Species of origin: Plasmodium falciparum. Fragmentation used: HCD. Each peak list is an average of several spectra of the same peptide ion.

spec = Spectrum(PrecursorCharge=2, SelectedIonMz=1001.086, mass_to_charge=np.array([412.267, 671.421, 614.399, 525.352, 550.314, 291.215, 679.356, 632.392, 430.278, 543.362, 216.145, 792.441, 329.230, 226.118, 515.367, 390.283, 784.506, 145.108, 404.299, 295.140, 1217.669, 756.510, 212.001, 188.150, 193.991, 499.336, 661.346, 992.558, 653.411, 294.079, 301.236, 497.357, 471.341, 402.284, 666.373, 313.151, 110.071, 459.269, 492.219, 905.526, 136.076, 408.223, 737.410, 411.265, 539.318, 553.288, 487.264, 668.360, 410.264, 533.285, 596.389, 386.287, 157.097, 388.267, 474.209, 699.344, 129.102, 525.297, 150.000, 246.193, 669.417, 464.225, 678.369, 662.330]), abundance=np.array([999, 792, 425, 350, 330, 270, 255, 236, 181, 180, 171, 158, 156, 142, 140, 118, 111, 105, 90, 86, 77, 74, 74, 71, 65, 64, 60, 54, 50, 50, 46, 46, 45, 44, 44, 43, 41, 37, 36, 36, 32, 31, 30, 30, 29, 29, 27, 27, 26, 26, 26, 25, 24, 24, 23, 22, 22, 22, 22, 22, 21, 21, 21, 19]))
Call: (itraq4)-AITIAGIPQSIIEC(cam)VK(itraq4)
Confidence: confident, 99%
Alternatives: none found
Modifications: an iTRAQ 4-plex tag on the N-terminus, carbamidomethylation on C14 and an iTRAQ 4-plex tag on K16 | Molecular formula: C84[13C]6H157N21[15N]2O25S | Share of listed intensity explained: 81% | Bonds covered: 14 of 15
Interpreted peaks: 412.267 is b(3)-H2O, 671.421 is b(6), 614.399 is b(5), 525.352 is b(4)-H2O, 550.314 is y(3), 291.215 is y(1), 679.356 is y(4), 430.278 is b(3), 543.362 is b(4), 216.145 is b(1), 792.441 is y(5), 329.230 is b(2), 226.118 is internal PQ, 515.367 is a(4), 390.283 is y(2), 784.506 is b(7), 145.108 is tag ion, 295.140 is internal PQS-H2O, 1217.669 is y(9), 756.510 is a(7), 188.150 is a(1), 661.346 is y(4)-H2O, 992.558 is y(7), 653.411 is b(6)-H2O, 301.236 is a(2), 402.284 is a(3), 313.151 is internal PQS, 905.526 is y(6), 539.318 is internal PQSII, 668.360 is internal PQSIIE, 533.285 is y(3)-NH3, 596.389 is b(5)-H2O, 662.330 is y(4)-NH3